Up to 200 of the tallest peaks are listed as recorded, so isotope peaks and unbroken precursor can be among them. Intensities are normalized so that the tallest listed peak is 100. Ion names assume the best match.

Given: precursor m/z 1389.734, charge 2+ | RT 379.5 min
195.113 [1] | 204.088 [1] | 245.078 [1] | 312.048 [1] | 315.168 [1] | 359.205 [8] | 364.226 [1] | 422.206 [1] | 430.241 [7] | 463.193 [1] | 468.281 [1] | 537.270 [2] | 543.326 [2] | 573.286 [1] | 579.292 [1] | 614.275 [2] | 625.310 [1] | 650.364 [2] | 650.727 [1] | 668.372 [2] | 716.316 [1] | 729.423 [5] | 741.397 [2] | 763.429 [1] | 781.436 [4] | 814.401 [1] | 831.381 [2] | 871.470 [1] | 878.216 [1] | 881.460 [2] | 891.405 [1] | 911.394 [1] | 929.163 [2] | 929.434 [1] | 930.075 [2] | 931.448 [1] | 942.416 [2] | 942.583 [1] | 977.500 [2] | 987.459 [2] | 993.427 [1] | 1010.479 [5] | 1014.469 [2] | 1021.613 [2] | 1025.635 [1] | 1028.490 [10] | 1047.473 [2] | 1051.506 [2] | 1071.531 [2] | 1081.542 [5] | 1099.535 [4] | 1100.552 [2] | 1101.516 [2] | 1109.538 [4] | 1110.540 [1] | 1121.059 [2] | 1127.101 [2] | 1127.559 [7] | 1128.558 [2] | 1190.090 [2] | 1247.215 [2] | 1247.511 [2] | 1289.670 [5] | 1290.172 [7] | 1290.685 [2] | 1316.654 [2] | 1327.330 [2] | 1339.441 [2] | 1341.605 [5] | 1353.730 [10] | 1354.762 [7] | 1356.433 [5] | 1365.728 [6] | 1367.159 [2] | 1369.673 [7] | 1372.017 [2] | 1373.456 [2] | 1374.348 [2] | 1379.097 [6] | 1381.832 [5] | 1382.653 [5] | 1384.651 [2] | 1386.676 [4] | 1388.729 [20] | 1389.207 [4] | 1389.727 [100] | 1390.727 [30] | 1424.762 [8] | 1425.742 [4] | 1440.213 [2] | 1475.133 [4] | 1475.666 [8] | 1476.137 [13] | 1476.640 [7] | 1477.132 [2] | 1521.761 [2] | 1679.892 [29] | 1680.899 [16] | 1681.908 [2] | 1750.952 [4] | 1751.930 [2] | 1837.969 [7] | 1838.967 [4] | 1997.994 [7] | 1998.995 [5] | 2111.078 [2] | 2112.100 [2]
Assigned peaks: 359.205 is y3+, 430.241 is y4+, 468.281 is int PGSLL, 537.270 is b6-H2O+, 543.326 is y5+, 650.364 is b7-H2O+, 668.372 is b7+, 729.423 is y7+, 763.429 is b8-H2O+, 781.436 is b8+, 1010.479 is b10-H2O+, 1028.490 is b10+, 1081.542 is b11-H2O+, 1099.535 is b11+, 1289.670 is y26++, 1290.172 is y26++ M+1, 1353.730 is y13+, 1389.727 is precursor++, 1424.762 is y14+, 1679.892 is y17+, 1680.899 is y17+ M+1, 1681.908 is y17+ M+2, 1750.952 is y18+, 1837.969 is y19+, 1838.967 is y19+ M+1, 1997.994 is y20+, 1998.995 is y20+ M+1, 2111.078 is y21+
Best hit: EAPGSLLLC(+57.02)SAPSAAPEALVDSVIAPSR
ID confidence: 0.90
Elemental formula: C120H200N32O41S
Calculated monoisotopic mass: 2777.4269 Da
Protein's organism: Homo sapiens

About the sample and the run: Origin (species): Homo sapiens. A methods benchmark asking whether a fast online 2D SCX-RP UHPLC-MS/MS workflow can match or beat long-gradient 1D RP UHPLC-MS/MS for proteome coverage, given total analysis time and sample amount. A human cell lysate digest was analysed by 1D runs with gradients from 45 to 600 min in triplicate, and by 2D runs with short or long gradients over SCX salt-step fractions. Sample details: material: cell lysate tryptic digest; method: 1D RP UHPLC-MS/MS, 480 min gradient. The protein sample was treated with trypsin for digestion. Precursor fragmentation: HCD.